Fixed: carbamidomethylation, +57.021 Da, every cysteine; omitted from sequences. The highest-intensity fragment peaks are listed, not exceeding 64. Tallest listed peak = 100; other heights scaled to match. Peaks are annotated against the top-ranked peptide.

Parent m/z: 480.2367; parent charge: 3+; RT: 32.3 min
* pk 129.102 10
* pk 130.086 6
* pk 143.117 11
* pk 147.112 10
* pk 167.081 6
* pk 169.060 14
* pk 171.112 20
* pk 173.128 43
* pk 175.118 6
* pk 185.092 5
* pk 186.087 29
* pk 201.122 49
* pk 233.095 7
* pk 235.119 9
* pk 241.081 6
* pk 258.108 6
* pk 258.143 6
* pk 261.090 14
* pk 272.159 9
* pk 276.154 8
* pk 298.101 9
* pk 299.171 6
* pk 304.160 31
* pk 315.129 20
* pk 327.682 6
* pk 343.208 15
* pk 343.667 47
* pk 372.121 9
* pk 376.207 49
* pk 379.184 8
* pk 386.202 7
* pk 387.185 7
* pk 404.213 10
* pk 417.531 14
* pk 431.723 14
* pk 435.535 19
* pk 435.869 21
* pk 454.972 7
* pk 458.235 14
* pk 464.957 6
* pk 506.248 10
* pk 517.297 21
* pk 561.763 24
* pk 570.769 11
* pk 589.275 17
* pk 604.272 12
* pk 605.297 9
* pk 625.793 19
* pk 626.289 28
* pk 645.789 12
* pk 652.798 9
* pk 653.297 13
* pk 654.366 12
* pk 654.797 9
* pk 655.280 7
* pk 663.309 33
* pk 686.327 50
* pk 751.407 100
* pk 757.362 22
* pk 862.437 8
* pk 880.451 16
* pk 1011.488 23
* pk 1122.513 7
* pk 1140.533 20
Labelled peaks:
147.112 y1 +K
276.154 y2 +E
404.213 y3 +Q
517.297 y4 +L
327.682 y5++ +H
751.407 y6 +P
376.207 y6++
880.451 y7 +E
1011.488 y8 +M
506.248 y8++
1140.533 y9 +E
570.769 y9++
663.309 y11++ +GQ
171.112 b2 +LG
299.171 b3 +Q
129.102 y1-H2O
130.086 y1-NH3
258.143 y2-H2O
386.202 y3-H2O
387.185 y3-NH3
862.437 y7-H2O
431.723 y7-H2O++
1122.513 y9-H2O
561.763 y9-H2O++
625.793 y10-H2O++
626.289 y10-NH3++
654.797 y11-NH3++
143.117 a2
186.087 internal-GQ
233.095 internal-EM-CO
235.119 internal-PH
258.108 internal-QE
261.090 internal-EM
315.129 internal-GQE
Proposed peptide: LGQEMEPHLQEK
Confidence: confident
Close rivals: -
Calculated monoisotopic mass: 1437.6922 Da; Mass error: -2.7 ppm; Backbone bonds with an ion: 11 of 11; Source protein: Ubiquitin carboxyl-terminal hydrolase 25 (USP25, Q9UHP3); Protein's organism: Homo sapiens

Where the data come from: Species of origin: Homo sapiens. Fragmentation = HCD.